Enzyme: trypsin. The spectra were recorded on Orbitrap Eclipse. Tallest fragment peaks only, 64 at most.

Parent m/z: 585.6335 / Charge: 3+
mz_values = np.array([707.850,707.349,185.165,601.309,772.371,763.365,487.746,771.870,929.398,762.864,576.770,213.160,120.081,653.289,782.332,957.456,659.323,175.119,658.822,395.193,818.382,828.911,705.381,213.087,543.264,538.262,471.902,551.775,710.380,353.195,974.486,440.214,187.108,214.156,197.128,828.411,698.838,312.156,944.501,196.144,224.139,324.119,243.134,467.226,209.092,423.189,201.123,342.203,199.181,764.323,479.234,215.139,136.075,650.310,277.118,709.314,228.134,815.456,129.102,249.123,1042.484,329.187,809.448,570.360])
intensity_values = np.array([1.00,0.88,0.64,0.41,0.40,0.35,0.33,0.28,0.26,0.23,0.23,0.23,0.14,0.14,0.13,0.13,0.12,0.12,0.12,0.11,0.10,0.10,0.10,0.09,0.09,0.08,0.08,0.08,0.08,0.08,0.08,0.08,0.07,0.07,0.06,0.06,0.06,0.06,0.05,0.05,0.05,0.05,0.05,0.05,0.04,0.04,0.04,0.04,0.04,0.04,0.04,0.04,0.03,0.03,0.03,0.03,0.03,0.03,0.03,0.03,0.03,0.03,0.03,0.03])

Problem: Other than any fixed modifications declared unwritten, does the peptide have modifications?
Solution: Yes; carbamidomethylation on C12.

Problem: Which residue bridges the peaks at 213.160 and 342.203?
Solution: Taking the difference yields 129.043, in agreement with glutamate (E), residue mass 129.043.

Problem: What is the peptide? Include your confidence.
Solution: VIEPDVQPGDLC(cam)TRR
Probability: 99%

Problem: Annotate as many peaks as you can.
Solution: 707.850 (y12^2 13C); 707.349 (y12^2); 185.165 (a2); 601.309 (y10^2); 772.371 (y13^2 13C); 763.365 (y13-H2O^2 13C); 487.746 (y8^2); 771.870 (y13^2); 762.864 (y13-H2O^2); 213.160 (b2); 957.456 (y8-NH3); 659.323 (y11^2 13C); 175.119 (y1); 658.822 (y11^2); 828.911 (y14^2 13C); 705.381 (y5); 213.087 (int PD); 543.264 (y9-NH3^2); 471.902 (y12^3); 551.775 (y9^2); 353.195 (y5^2); 974.486 (y8); 440.214 (int PDVQ); 828.411 (y14^2); 698.838 (y12-NH3^2); 312.156 (int PDV); 243.134 (int IE); 342.203 (b3); 479.234 (y8-NH3^2); 215.139 (int IE-CO); 650.310 (y11-NH3^2); 228.134 (int VQ)
Probable co-eluting peptide: QLFEDAYER, 2+, precursor 585.77. Ions: 467.226 (y3); 538.262 (y4); 653.289 (y5); 782.332 (y6); 929.398 (y7); 1042.484 (y8)